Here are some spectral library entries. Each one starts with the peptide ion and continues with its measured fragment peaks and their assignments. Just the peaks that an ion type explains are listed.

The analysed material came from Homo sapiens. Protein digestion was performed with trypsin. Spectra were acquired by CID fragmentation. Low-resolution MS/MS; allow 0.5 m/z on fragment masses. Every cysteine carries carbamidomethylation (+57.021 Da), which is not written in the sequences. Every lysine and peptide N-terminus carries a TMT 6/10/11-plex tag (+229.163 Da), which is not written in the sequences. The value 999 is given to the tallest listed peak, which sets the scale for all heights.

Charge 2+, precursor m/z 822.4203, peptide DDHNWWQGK
345.24 199 (b1); 376.29 83 (y1);
433.31 284 (y2); 460.20 926 (b2);
461.11 144 (b2 isotope); 544.28 53 (y3-NH3);
561.33 278 (y3); 562.34 50 (y3 isotope);
569.26 48 (a3); 593.02 68 (y7++);
597.27 145 (b3); 650.44 48 (y8++);
693.40 46 (b4-H2O); 711.30 256 (b4);
712.39 70 (b4 isotope); 747.38 477 (y4);
748.52 79 (y4 isotope); 813.72 999 (precursor-H2O++);
897.37 275 (b5); 898.32 72 (b5 isotope);
933.48 290 (y5); 934.52 74 (y5 isotope);
1030.54 58 (y6-NH3); 1047.56 223 (y6);
1048.60 97 (y6 isotope); 1055.40 55 (a6);
1083.49 170 (b6); 1084.50 47 (b6 isotope);
1167.59 45 (y7-NH3); 1184.71 868 (y7);
1185.70 380 (y7 isotope); 1211.60 215 (b7);
1212.69 79 (b7 isotope); 1268.56 56 (b8);
1269.57 56 (b8 isotope); 1299.64 184 (y8);
1300.78 109 (y8 isotope)
Posterior probability: 99%

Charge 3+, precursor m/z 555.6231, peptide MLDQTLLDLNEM
279.15 44 (y2); 409.84 247 (b5++);
457.45 919 (b6-H2O++); 466.38 561 (b6++);
506.13 93 (y4); 522.96 410 (b7++);
580.27 62 (b8++); 589.38 38 (b3);
604.15 30 (y5-NH3); 621.27 149 (y5);
622.31 23 (y5 isotope); 636.98 151 (b9++);
684.70 95 (b10-H2O++); 717.33 184 (b4);
718.47 37 (b4 isotope); 734.24 495 (y6);
735.25 178 (y6 isotope); 749.53 622 (b11-H2O++);
758.57 999 (b11++); 800.32 126 (b5-H2O);
818.33 187 (b5); 819.44 54 (b5 isotope);
830.35 21 (y7-NH3); 847.36 82 (y7);
848.30 25 (y7 isotope); 931.60 72 (b6);
1044.45 27 (b7); 1159.69 25 (b8)
Posterior probability: 99%

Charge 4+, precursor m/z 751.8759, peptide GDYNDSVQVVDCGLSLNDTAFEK
376.30 526 (y1); 505.29 820 (y2);
506.14 166 (y2 isotope); 583.90 202 (y8++);
627.39 256 (y9++); 634.43 117 (y3-H2O);
652.37 999 (y3); 653.19 261 (y3 isotope);
712.27 295 (y11++); 723.33 235 (y4);
792.82 177 (y12++); 820.01 275 (b13++);
850.19 369 (y13++); 876.43 493 (b14++);
899.67 563 (y14++); 919.78 146 (b15++);
980.36 234 (b7); 1013.24 155 (y16++);
1108.52 170 (b8); 1168.17 323 (b20-H2O++);
1306.72 114 (b10)
Posterior probability: 99%

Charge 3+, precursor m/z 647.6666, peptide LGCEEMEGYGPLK
293.89 497 (y3++); 322.30 210 (y4++);
376.32 554 (y1); 377.30 69 (y1 isotope);
403.94 114 (y5++); 432.58 165 (y6++);
475.24 87 (b6++); 489.36 216 (y2);
490.38 61 (y2 isotope); 530.84 85 (b7-H2O++);
539.78 222 (b7++); 559.21 64 (b8-H2O++);
568.45 395 (b8++); 586.34 999 (y3);
587.26 257 (y3 isotope); 625.46 94 (y4-H2O);
626.90 199 (y9++); 641.76 202 (precursor-H2O+++);
643.36 221 (y4); 669.41 63 (b10-H2O++);
678.50 831 (b10++); 689.32 48 (b4);
783.59 160 (b12++); 806.36 50 (y5);
818.33 200 (b5); 819.31 44 (b5 isotope);
863.45 68 (y6); 949.38 120 (b6);
1078.41 122 (b7); 1079.43 59 (b7 isotope);
1117.54 90 (b8-H2O); 1135.53 342 (b8);
1136.55 140 (b8 isotope); 1298.59 98 (b9);
1299.69 77 (b9 isotope); 1355.59 143 (b10);
1356.61 113 (b10 isotope)
Posterior probability: 99%

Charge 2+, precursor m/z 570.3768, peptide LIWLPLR
174.90 207 (y1); 343.26 459 (b1);
456.41 494 (b2); 498.29 256 (y4);
642.40 126 (b3); 684.27 451 (y5);
727.39 280 (a4); 755.55 999 (b4);
797.56 261 (y6); 965.48 149 (b6)
Posterior probability: 99%

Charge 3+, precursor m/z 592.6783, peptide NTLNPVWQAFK
376.16 289 (y1); 434.96 255 (b6++);
445.19 36 (b2); 454.69 558 (y5++);
523.44 766 (y2); 524.28 250 (y2 isotope);
527.99 547 (b7++); 553.27 89 (y7++);
558.21 100 (b3); 586.98 97 (precursor-H2O+++);
627.44 999 (b9++); 908.52 70 (y5)
Posterior probability: 98%